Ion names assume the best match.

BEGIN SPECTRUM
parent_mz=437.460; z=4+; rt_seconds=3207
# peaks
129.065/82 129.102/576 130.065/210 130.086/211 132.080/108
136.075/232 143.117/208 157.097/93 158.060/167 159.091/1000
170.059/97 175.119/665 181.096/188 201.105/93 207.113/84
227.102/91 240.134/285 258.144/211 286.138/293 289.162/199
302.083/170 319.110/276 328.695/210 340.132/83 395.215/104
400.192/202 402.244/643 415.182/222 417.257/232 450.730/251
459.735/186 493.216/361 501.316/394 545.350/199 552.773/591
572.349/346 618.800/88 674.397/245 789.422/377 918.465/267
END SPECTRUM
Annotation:
ion	m/z
y1	175.119
y3	417.257
y4	545.350
y5	674.397
y6	789.422
y6++	395.215
y7	918.465
y7++	459.735
y8++	552.773
b3	286.138
b4	415.182
y5-H2O++	328.695
y7-H2O++	450.730
a3	258.144
EP internal	227.102
imm(W)	159.091
Best hit: DGIEPMWEDEKNKR
Certainty: 0.99
PTMs: none
Molecular formula: C74H115N21O26S
Calculated mass: 1745.8043 Da
Explained intensity: 49%
Bond coverage: 9 of 13
Protein match: Eukaryotic translation initiation factor 4E (EIF4E, P06730)
Order taken from the database: D1-I3, P5-M6, N12-K13

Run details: Sample origin: Homo sapiens. The sample: material: cultured cells; fraction: HILIC fraction 13. Cleavage enzyme: trypsin. The experiment used HCD for fragmentation.